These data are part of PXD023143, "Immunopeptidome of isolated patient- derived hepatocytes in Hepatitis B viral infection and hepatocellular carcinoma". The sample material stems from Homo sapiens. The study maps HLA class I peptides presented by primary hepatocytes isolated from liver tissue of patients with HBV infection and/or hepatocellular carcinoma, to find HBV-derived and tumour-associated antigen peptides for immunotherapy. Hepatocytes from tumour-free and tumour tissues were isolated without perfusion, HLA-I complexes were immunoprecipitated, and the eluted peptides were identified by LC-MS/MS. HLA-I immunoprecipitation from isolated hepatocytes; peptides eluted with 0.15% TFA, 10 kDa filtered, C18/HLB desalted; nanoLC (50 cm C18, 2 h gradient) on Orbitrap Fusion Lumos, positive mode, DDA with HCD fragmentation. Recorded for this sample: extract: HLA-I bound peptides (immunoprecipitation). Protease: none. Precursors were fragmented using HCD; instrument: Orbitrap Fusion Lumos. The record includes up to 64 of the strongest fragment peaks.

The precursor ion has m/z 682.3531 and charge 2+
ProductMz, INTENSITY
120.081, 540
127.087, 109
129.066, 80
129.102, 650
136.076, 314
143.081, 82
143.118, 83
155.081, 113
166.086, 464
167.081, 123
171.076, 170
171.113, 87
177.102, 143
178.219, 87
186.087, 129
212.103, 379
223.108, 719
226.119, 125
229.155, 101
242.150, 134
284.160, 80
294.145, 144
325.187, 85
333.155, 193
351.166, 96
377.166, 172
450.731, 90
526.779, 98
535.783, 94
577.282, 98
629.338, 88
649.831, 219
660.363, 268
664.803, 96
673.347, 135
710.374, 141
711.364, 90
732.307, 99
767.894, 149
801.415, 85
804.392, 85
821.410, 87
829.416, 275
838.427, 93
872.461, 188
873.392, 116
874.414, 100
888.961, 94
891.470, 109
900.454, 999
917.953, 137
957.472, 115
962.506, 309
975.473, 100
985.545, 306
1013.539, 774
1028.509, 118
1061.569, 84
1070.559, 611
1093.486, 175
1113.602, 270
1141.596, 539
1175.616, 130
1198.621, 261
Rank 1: TSNVAREAALGAGF
Estimated probability: 99%
Molecular formula: C58H94N18O20; Calculated mass: 1362.6892 Da; Precursor error: +1.8 ppm; Matched intensity: 63%; Cleavages seen: 11 of 13; Species: Homo sapiens
Interpreted peaks: {"166.086": "y(1)", "223.108": "y(2)", "294.145": "y(3)", "351.166": "y(4)", "891.470": "y(9)", "962.506": "y(10)", "1061.569": "y(11)", "1175.616": "y(12)", "629.338": "b(6)", "829.416": "b(8)", "900.454": "b(9)", "450.731": "b(9)^2+", "1013.539": "b(10)", "1070.559": "b(11)", "535.783": "b(11)^2+", "1141.596": "b(12)", "1198.621": "b(13)", "333.155": "y(4)-H2O", "171.076": "b(2)-H2O", "526.779": "b(11)-H2O^2+", "872.461": "a(9)", "985.545": "a(10)", "1113.602": "a(12)", "673.347": "precursor-H2O^2+", "129.066": "GA internal", "143.081": "AA internal", "143.118": "VA-CO internal", "171.113": "VA internal", "186.087": "GAG internal", "242.150": "ALG internal", "120.081": "imm F"}